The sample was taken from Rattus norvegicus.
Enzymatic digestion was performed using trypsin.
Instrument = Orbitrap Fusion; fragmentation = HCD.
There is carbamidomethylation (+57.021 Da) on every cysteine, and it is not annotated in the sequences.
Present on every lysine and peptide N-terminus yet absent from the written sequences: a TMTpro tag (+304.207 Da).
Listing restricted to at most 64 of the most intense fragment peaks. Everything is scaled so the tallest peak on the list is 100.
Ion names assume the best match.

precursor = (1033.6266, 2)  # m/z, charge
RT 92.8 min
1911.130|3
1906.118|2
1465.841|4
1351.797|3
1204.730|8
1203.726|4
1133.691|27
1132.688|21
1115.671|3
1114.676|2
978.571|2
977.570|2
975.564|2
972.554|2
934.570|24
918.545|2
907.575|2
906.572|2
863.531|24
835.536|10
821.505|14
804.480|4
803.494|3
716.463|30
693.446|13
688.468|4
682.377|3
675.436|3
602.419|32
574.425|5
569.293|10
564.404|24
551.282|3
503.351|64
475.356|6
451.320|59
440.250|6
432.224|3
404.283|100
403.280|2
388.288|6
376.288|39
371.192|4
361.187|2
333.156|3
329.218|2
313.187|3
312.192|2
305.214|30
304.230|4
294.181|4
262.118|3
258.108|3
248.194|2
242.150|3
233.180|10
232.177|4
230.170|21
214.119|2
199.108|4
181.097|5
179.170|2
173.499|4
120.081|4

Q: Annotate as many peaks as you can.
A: {"imm. F": 120.081, "internal PT-H2O": 181.097, "internal PT": 199.108, "internal VN": 214.119, "internal IQ": 242.150, "internal QE": 258.108, "internal NF": 262.118, "internal PTI-H2O": 294.181, "intact tag": 305.214, "internal PTI": 312.192, "internal VVN": 313.187, "internal NFA": 333.156, "internal VNF": 361.187, "internal IQE": 371.192, "a1": 376.288, "b1": 404.283, "internal VNFA": 432.224, "internal PTIQ": 440.250, "y1": 451.320, "a2": 475.356, "b2": 503.351, "y2": 564.404, "internal PTIQE": 569.293, "a3": 574.425, "b3": 602.419, "y3-H2O": 675.436, "internal PTIQEI": 682.377, "a4": 688.468, "y3": 693.446, "b4": 716.463, "y4-H2O": 803.494, "y4-NH3": 804.480, "y4": 821.505, "a5": 835.536, "b5": 863.531, "a6": 906.572, "b6": 934.570, "y7-NH3": 1115.671, "y8": 1203.726}

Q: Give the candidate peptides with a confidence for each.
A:
1) VVVNFAPTIQEIK - 0.99